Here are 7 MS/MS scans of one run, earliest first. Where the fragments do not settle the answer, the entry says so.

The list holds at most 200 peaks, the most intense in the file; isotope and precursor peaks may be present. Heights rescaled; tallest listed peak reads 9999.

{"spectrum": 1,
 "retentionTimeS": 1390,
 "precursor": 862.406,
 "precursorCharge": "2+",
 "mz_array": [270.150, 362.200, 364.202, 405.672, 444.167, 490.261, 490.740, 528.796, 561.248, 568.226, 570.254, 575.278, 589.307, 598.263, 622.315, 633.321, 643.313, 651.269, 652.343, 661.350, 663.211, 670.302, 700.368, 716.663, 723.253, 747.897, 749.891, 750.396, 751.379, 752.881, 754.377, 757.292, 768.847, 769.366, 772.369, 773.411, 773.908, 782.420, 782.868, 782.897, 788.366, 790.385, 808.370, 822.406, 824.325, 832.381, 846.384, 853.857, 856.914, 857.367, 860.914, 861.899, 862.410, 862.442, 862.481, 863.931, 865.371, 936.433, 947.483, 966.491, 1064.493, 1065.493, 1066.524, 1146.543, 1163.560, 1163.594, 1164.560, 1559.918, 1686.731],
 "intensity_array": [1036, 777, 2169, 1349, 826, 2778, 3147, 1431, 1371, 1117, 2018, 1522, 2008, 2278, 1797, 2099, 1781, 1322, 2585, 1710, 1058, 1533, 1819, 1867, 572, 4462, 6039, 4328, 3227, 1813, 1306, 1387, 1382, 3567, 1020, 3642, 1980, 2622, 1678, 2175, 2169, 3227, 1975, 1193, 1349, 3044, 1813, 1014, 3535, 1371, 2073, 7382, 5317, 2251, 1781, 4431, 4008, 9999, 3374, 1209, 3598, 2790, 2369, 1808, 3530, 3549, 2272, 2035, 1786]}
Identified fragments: 936.433 [y9], 1064.493 [y10], 1163.560 [y11], 561.248 [b6], 633.321 [y6-NH3], 1146.543 [y11-NH3], 444.167 [b5-H2O], 862.410 [precursor(2+)], 1065.493 [y10 iso1], 1164.560 [y11 iso1]
Best hit: TSTGDVVQNGN(deam)STVSTR - 0.45 / TSTGDVVQN(deam)GNSTVSTR - 0.30
The peaks do not settle the modification site.

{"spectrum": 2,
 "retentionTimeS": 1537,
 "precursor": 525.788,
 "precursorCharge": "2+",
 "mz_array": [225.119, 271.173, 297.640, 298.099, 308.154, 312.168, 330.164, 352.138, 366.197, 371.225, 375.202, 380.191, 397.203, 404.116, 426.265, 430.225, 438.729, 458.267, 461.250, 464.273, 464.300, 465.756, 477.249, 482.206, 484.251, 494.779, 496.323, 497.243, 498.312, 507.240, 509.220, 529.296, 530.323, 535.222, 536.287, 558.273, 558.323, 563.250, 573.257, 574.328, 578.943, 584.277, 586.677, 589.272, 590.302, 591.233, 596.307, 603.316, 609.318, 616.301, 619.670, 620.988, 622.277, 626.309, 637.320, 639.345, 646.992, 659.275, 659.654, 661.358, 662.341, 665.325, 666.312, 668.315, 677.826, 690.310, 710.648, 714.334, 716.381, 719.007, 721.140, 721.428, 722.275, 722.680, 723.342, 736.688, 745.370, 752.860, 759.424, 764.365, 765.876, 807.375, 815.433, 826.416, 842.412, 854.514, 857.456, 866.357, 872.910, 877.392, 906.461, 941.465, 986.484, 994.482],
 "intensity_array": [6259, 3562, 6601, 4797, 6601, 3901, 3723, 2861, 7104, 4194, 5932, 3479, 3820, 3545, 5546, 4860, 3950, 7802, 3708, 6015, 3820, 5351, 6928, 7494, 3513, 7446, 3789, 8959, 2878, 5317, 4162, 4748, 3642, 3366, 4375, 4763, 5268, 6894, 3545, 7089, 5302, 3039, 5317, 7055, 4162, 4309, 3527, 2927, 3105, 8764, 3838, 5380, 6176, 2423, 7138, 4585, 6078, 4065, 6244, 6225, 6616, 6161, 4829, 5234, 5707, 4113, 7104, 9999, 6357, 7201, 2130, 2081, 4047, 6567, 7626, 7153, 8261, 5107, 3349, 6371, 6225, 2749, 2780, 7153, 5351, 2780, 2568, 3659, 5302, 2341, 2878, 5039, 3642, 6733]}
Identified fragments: nothing assigned
Best hit: unknown

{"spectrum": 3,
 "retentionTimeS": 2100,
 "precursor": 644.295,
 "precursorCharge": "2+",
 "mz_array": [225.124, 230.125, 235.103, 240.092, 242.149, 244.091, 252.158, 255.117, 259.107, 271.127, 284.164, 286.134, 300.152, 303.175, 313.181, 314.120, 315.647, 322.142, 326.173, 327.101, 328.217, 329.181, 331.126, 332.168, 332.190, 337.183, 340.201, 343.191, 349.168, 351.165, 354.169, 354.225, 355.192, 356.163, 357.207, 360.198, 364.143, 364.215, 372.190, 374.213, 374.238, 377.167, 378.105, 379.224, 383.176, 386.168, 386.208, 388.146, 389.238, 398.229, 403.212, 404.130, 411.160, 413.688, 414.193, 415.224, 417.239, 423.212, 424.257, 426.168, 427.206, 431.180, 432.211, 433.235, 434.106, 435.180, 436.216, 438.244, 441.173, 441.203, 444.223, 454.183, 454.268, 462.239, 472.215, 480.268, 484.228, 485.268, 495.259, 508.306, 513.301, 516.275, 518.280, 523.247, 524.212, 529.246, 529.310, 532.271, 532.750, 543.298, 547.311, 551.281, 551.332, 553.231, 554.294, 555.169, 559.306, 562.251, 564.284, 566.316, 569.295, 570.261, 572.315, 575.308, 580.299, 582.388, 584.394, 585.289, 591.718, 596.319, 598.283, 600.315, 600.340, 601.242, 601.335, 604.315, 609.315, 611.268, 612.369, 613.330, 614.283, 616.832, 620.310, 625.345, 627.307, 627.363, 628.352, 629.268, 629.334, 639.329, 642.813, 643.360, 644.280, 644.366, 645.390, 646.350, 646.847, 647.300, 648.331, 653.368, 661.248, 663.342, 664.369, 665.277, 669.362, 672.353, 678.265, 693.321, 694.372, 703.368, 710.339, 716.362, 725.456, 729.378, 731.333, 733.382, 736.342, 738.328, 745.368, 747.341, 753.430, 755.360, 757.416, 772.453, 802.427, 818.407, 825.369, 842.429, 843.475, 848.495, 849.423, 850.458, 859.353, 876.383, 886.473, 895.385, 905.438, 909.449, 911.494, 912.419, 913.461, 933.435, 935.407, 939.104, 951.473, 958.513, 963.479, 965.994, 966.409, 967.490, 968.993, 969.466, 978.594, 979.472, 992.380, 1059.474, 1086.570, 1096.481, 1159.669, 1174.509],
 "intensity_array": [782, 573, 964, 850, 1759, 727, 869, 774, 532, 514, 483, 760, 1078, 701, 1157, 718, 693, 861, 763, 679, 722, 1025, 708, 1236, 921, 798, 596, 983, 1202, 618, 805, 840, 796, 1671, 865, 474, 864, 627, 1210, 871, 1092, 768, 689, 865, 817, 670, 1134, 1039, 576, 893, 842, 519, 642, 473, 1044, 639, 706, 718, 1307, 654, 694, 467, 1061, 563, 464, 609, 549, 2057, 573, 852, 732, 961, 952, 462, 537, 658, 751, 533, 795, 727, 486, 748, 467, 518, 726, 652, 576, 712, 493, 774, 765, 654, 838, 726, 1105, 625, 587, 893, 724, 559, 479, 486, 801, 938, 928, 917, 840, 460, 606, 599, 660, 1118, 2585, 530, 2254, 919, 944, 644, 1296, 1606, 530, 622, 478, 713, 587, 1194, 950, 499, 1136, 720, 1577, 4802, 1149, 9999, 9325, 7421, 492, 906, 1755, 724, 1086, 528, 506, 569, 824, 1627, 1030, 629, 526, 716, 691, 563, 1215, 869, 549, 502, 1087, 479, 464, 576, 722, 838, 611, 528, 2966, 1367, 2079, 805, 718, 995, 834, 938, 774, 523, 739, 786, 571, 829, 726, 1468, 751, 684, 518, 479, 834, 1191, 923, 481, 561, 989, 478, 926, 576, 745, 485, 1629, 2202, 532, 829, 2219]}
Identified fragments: 495.259 [y4], 710.339 [y6], 825.369 [y7], 912.419 [y8], 1059.474 [y9], 1174.509 [y10], 564.284 [y5-H2O], 693.321 [y6-NH3], 895.385 [y8-NH3]
Best hit: IDFSDQSNFSK - 0.85
Monoisotopic mass: 1286.5779 Da
Share of listed intensity explained: 6%
Stretches of unproven order: Q6-S7, N8-K11

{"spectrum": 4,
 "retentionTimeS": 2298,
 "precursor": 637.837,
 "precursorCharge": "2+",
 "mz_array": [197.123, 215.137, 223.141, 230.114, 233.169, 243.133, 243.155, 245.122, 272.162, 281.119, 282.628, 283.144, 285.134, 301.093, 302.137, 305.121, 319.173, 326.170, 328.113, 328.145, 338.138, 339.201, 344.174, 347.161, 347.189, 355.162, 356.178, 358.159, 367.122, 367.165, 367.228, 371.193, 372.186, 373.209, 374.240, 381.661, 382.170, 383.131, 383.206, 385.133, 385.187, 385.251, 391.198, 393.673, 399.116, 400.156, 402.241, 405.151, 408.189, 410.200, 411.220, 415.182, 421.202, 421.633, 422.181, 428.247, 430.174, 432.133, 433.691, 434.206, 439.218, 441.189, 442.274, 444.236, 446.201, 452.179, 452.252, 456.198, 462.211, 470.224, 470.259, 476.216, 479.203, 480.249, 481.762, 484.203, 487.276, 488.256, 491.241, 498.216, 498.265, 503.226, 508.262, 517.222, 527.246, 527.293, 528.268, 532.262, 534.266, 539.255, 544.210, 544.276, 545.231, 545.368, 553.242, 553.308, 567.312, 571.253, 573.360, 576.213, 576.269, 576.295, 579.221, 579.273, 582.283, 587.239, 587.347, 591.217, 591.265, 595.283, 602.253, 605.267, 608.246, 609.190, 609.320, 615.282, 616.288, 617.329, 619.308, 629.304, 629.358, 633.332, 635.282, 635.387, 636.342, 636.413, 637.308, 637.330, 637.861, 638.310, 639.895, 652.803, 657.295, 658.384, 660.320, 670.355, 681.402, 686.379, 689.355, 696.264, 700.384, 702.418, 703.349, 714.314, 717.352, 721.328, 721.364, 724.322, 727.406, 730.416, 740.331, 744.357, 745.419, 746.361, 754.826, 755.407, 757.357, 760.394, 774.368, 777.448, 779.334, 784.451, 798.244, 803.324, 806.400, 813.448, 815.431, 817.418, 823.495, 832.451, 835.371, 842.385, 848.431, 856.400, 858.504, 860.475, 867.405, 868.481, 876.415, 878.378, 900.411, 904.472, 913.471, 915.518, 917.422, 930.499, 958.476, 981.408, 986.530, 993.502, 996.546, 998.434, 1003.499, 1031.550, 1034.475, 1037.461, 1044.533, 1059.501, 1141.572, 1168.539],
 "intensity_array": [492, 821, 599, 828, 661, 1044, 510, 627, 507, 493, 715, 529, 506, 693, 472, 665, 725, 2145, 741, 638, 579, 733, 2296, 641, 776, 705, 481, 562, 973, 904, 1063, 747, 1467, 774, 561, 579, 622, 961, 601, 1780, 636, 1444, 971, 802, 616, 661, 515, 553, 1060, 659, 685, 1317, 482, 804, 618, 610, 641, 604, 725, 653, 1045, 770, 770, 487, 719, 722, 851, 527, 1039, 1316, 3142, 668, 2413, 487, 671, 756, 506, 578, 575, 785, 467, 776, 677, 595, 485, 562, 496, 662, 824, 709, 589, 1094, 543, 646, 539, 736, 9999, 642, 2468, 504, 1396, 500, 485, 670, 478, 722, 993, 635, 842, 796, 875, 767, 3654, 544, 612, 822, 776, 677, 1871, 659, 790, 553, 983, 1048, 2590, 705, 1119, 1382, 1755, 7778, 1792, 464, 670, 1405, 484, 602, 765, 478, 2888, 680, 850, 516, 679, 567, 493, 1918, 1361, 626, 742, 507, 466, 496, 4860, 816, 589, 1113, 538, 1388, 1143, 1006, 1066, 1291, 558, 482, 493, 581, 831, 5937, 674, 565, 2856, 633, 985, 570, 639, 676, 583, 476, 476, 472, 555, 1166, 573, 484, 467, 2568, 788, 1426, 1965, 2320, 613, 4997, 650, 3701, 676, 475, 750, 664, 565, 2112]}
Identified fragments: 347.161 [y3], 576.269 [y5], 689.355 [y6], 760.394 [y7], 817.418 [y8], 930.499 [y9], 1031.550 [y10], 243.133 [b2], 372.186 [y7-NH3(2+)], 913.471 [y9-NH3], 326.170 [b3-H2O], 567.312 [b6-H2O], 215.137 [a2], 272.162 [int. TLG]
Best hit: LETLGALTQGDR as its M+1 isotope - 0.90
Monoisotopic mass: 1272.6674 Da
Share of listed intensity explained: 17%
Stretches of unproven order: L1-E2, T8-Q9, G10-R12

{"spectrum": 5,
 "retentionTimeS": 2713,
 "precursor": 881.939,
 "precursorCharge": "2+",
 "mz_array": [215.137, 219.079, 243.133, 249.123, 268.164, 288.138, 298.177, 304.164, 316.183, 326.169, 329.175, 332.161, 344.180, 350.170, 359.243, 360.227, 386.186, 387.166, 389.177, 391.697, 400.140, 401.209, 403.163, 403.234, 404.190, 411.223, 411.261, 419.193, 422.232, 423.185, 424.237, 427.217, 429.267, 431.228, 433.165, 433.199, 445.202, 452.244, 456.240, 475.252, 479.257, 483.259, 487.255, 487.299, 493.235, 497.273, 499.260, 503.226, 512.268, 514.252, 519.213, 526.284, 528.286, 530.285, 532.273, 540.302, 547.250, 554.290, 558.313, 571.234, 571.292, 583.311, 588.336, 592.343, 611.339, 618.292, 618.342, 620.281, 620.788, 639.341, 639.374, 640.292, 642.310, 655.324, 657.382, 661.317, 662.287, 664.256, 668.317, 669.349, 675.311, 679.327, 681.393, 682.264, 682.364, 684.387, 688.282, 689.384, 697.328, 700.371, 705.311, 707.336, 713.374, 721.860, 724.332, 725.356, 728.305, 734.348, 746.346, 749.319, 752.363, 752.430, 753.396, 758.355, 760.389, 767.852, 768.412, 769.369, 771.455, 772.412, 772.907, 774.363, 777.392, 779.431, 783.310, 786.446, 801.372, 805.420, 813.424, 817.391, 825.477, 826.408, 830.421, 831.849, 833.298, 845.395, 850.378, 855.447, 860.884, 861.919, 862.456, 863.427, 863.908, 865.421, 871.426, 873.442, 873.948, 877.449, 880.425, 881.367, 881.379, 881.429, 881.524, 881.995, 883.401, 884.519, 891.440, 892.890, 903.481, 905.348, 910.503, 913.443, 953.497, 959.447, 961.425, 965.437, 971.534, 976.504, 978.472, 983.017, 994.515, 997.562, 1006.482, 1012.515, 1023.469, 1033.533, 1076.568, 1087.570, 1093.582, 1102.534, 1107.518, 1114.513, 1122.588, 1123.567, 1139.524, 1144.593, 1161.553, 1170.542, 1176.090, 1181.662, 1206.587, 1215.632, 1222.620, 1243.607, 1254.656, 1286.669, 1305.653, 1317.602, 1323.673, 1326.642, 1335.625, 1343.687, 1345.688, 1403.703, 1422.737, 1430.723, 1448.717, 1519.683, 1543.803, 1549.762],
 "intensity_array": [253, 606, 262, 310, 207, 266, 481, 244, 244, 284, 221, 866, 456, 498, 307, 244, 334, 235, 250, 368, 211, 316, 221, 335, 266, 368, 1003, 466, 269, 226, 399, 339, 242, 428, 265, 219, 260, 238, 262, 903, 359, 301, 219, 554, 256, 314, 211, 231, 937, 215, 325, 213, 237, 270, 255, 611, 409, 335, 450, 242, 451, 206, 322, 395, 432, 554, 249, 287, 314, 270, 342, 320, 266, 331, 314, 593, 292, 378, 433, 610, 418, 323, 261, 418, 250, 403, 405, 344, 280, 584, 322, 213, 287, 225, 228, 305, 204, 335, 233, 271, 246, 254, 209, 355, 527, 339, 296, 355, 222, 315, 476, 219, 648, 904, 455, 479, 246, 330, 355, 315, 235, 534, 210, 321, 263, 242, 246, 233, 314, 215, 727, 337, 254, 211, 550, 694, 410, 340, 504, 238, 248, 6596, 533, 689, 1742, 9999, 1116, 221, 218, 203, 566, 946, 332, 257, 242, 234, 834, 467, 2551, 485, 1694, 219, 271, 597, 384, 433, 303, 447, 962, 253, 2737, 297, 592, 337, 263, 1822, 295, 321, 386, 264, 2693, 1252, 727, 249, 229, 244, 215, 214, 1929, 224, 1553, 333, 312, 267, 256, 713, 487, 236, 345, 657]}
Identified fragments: 359.243 [y3], 487.299 [y4], 786.446 [y7], 1087.570 [y10], 1144.593 [y11], 1215.632 [y12], 1286.669 [y13], 1343.687 [y14], 1430.723 [y15], 1543.803 [y16], 772.412 [y16(2+)], 219.079 [b2], 332.161 [b3], 419.193 [b4], 547.250 [b6], 618.292 [b7], 675.311 [b8], 1326.642 [y14-NH3], 268.164 [b3-CH4SO], 554.290 [b7-CH4SO], 304.164 [a3], 772.907 [y16(2+) iso1]
Best hit: AM(ox)ISGAAGSVDALDQAIR as its M+1 isotope - 0.70

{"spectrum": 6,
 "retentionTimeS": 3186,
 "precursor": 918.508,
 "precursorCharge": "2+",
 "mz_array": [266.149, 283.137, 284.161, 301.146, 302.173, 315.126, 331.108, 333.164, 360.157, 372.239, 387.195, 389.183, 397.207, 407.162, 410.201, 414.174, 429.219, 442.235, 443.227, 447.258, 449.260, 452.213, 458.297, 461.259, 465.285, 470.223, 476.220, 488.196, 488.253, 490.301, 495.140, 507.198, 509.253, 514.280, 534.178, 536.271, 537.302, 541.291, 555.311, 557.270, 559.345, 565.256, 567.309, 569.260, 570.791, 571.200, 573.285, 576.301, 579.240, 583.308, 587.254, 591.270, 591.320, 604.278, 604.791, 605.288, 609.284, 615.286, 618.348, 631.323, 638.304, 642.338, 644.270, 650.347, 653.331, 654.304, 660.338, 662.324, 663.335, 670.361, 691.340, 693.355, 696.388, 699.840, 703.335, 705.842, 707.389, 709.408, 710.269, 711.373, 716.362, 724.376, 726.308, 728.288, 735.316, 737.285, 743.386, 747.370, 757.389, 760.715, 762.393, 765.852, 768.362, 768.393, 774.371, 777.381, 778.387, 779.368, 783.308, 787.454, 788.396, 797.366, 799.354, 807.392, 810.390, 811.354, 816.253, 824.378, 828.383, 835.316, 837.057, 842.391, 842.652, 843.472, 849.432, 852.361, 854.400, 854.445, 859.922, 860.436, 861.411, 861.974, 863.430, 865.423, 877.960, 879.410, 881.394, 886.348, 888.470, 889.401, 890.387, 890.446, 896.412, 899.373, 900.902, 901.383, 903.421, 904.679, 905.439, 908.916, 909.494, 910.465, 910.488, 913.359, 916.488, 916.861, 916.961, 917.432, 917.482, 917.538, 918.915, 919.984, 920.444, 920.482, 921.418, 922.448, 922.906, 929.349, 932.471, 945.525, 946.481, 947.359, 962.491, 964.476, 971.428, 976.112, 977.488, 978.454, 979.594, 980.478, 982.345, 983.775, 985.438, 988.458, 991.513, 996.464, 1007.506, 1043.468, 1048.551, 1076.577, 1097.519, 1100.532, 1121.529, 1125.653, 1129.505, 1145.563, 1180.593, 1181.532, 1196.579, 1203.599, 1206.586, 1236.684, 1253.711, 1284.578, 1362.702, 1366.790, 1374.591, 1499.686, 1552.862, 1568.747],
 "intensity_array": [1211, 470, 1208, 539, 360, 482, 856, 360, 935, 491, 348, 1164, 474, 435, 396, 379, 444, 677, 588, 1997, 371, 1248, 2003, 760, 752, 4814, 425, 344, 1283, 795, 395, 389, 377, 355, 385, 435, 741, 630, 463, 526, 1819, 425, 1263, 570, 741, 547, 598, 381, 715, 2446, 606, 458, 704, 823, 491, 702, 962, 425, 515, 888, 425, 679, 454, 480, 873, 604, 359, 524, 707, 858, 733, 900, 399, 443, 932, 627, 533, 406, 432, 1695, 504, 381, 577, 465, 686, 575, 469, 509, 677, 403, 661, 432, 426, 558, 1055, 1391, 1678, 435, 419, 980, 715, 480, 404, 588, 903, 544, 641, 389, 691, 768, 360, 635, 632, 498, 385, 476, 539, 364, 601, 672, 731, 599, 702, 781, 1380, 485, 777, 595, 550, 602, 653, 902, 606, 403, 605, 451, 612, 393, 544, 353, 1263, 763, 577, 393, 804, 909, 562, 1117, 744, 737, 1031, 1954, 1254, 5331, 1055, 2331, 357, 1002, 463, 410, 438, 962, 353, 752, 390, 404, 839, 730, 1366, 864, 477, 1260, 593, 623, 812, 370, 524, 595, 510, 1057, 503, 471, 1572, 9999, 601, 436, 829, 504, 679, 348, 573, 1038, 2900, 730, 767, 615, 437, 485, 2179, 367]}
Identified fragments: 458.297 [y4], 559.345 [y5], 787.454 [y7], 1125.653 [y10], 1253.711 [y11], 1366.790 [y12], 1552.862 [y14], 284.161 [b2], 470.223 [b4], 583.308 [b5], 711.373 [b6], 1236.684 [y11-NH3], 618.348 [y11-H2O(2+)], 266.149 [b2-H2O], 452.213 [b4-H2O], 693.355 [b6-H2O], 555.311 [a5], 909.494 [precursor-H2O(2+)], 567.309 [int. PQLEV]
Best hit: (ac)-LQGEIQPQLEVTPITK - 0.35

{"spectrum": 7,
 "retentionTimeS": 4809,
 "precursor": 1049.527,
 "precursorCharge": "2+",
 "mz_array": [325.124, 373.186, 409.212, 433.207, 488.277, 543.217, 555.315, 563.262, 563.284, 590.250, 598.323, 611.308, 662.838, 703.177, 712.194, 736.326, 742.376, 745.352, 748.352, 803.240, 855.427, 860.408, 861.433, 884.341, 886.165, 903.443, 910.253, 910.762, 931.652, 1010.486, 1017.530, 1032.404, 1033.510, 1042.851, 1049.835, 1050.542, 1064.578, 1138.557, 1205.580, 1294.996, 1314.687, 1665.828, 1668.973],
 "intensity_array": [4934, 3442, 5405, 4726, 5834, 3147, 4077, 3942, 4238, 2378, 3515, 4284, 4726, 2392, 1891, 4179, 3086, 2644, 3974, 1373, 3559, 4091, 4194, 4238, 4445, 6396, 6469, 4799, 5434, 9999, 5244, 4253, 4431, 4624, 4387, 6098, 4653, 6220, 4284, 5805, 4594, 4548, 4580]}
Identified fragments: 409.212 [y3], 1010.486 [y9], 1138.557 [y10], 1665.828 [y15], 433.207 [b3], 748.352 [b6], 861.433 [b7]
Best hit: (ac)-NYISEVIVQLSSNEASFR - 0.40

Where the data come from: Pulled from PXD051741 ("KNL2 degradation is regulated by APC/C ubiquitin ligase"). The sample derives from Arabidopsis thaliana. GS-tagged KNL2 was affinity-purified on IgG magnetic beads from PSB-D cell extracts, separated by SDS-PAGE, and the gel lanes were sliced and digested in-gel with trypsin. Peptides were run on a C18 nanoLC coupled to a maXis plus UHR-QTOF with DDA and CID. Sample conditions: extract: IgG bead affinity purification, in-gel tryptic digest. The digestion used trypsin. The spectra were recorded on maXis.